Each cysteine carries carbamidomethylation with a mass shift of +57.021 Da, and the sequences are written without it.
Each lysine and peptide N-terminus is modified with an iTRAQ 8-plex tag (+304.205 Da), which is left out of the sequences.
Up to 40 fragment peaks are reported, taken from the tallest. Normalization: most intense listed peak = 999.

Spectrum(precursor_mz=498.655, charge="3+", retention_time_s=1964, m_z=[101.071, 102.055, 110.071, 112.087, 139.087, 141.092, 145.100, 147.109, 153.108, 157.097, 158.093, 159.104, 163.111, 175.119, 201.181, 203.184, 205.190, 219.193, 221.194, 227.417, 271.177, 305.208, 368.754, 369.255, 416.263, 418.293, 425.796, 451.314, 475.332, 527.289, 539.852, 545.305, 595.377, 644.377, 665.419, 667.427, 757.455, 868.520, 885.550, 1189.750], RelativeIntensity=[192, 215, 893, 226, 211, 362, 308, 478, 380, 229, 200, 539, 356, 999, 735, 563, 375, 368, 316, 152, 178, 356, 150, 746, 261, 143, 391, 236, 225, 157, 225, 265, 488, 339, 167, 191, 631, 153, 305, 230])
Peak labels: 175.12 is y1; 369.26 is b1(2+); 757.46 is y6; 595.38 is b5-NH3(2+); 425.80 is b2(2+); 644.38 is y5; 545.31 is y4; 416.26 is y3; 1189.75 is b5-NH3; 112.09 is Imm-R-NH3; 475.33 is b3(2+); 539.85 is b4(2+); 102.06 is Imm-E; 158.09 is y1-NH3; 101.07 is Imm-Q; 271.18 is y2-NH3; 527.29 is y4-H2O
First choice: KLVEQLR (95%)
PTMs: only the fixed ones; Source protein: Guanine nucleotide-binding protein subunit gamma (GNG7, A0A452G282); Protein positions: 12-18; Taxon: Capra hircus; Order not fixed by the main ion series: Q5-L6

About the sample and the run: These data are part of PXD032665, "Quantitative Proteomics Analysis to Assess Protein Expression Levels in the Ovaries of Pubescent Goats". Sample origin: Capra hircus. Digestion: trypsin. Instrument | Q Exactive HF.